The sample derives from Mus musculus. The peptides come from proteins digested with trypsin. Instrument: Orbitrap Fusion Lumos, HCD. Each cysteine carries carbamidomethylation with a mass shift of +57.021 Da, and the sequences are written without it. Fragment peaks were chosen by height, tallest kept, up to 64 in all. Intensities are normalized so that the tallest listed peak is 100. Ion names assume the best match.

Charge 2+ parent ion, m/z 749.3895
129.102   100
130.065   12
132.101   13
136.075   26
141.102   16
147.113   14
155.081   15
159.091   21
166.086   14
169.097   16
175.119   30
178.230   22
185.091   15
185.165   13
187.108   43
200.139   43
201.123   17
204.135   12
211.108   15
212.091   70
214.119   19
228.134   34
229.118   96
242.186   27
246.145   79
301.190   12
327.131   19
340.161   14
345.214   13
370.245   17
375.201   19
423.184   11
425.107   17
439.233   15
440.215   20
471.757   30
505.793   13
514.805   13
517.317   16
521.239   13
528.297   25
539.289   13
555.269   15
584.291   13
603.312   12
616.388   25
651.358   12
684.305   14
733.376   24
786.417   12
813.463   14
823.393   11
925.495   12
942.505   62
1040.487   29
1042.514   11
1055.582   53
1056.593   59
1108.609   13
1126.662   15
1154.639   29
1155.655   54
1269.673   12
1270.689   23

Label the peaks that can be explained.
m/z 132.101: y1 +L
m/z 246.145: y2 +N
m/z 345.214: y3 +V
m/z 242.186: b2 +LK
m/z 370.245: b3 +Q
m/z 517.317: b4 +F
m/z 616.388: b5 +V
m/z 1040.487: b8 +S[+79.9663]QE
m/z 228.134: y2-H2O
m/z 229.118: y2-NH3
m/z 813.463: b7-H3PO4
m/z 942.505: b8-H3PO4
m/z 471.757: b8-H3PO4++
m/z 1055.582: b9-H3PO4
m/z 528.297: b9-H3PO4++
m/z 1154.639: b10-H3PO4
m/z 375.201: int. QFV
m/z 425.107: int. S[+79.9663]QE
m/z 1056.593: b9-H3PO4 isotope

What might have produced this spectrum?
LKQFVS[+79.9663]QELVNL
ID confidence: 99%

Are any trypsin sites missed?
Yes; the enzyme missed 1, after K2.